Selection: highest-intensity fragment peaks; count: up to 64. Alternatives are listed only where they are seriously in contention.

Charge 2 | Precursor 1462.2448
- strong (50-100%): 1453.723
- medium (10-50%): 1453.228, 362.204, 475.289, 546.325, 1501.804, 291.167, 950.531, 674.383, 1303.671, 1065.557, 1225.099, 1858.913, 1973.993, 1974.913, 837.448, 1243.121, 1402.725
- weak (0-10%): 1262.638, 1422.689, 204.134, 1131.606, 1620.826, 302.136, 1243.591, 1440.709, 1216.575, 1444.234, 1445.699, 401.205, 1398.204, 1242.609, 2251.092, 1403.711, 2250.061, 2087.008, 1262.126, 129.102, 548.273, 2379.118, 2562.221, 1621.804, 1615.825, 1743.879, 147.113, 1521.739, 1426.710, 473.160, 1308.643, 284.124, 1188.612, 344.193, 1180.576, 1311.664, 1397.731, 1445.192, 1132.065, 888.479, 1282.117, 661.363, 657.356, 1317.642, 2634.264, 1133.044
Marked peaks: 147.11 [y1 +K] | 204.13 [y2 +G] | 291.17 [y3 +S] | 362.20 [y4 +A] | 475.29 [y5 +L] | 546.33 [y6 +A] | 674.38 [y7 +Q] | 837.45 [y8 +Y] | 950.53 [y9 +L] | 1065.56 [y10 +D] | 1180.58 [y11 +D] | 1308.64 [y12 +Q] | 1422.69 [y13 +N] | 1521.74 [y14 +V] | 1620.83 [y15 +V] | 1132.07 [y21++] | 1188.61 [y22++ +I] | 1262.13 [y23++ +F] | 1311.66 [y24++ +V] | 1397.73 [y26++ +TA] | 302.14 [b3 +ETA] | 401.21 [b4 +V] | 548.27 [b5 +F] | 661.36 [b6 +I] | 888.48 [b8 +NI] | 1131.61 [b10 +SR] | 1303.67 [b12 +GD] | 1402.73 [b13 +V] | 1501.80 [b14 +V] | 1615.83 [b15 +N] | 1743.88 [b16 +Q] | 1858.91 [b17 +D] | 1973.99 [b18 +D] | 2087.01 [b19 +L] | 2250.06 [b20 +Y] | 1225.10 [b22++ +QA] | 129.10 [y1-H2O] | 344.19 [y4-H2O] | 657.36 [y7-NH3] | 284.12 [b3-H2O] | 1216.58 [b22-NH3++] | 1453.23 [parent-H2O++] | 1453.72 [parent-NH3++] | 473.16 [int. NQDD] | 1262.64 [y23++ isotope]
First choice: ETAVFINISRGDVVNQDDLYQALASGK
How sure: 99%
Alternatives: none
Mass error: +0.9 ppm
Bonds covered: 22 of 26
Protein: Glyoxylate reductase/hydroxypyruvate reductase (GRHPR, Q9UBQ7)
Order not shown by the fragments: T2-A3, N7-I8, S9-R10, G11-D12

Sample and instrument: Origin (species): Homo sapiens. The sample: method: Q Exactive, LC-MS/MS. The digesting enzyme was trypsin. Acquired with HCD fragmentation.